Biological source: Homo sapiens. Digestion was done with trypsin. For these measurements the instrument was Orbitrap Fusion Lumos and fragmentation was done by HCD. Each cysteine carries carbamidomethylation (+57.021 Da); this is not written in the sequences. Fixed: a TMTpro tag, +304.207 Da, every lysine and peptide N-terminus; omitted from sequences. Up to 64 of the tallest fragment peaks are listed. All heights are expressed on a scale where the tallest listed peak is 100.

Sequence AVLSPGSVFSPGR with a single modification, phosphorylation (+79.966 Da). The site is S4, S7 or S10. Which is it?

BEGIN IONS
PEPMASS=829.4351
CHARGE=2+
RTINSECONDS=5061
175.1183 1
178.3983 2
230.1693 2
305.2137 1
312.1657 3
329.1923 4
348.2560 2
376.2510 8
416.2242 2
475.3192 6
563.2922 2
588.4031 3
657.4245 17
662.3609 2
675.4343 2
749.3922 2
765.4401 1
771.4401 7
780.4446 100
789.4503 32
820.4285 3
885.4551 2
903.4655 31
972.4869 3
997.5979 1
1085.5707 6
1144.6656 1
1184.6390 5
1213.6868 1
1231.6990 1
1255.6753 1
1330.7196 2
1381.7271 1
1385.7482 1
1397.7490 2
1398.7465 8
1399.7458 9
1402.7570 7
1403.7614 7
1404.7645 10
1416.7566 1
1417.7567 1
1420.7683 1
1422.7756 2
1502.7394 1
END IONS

Placement on S4 fits y7 at 749.3922 and y9 at 903.4655; placement on S7 does not. Modification at S4 explains y4 at 416.2242, y5 at 563.2922 and y9 at 903.4655; modification at S10 does not. site: S4 | peptide: AVLS[Phospho]PGSVFSPGR.

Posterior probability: 99%
Annotated peaks: y1 at 175.1183, y3 at 329.1923, y4 at 416.2242, y5 at 563.2922, y6 at 662.3609, y7 at 749.3922, y9 at 903.4655, b1 at 376.2510, b2 at 475.3192, b3 at 588.4031, y3-NH3 at 312.1657, y9-H2O at 885.4551, y10-H3PO4 at 972.4869, y11-H3PO4 at 1085.5707, y12-H3PO4 at 1184.6390, b4-H3PO4 at 657.4245, b8-H3PO4 at 997.5979, b9-H3PO4 at 1144.6656, b10-H3PO4 at 1231.6990, a1 at 348.2560, precursor-H3PO4^2+ at 780.4446, precursor-H2O^2+ at 820.4285, cleaved tag at 305.2137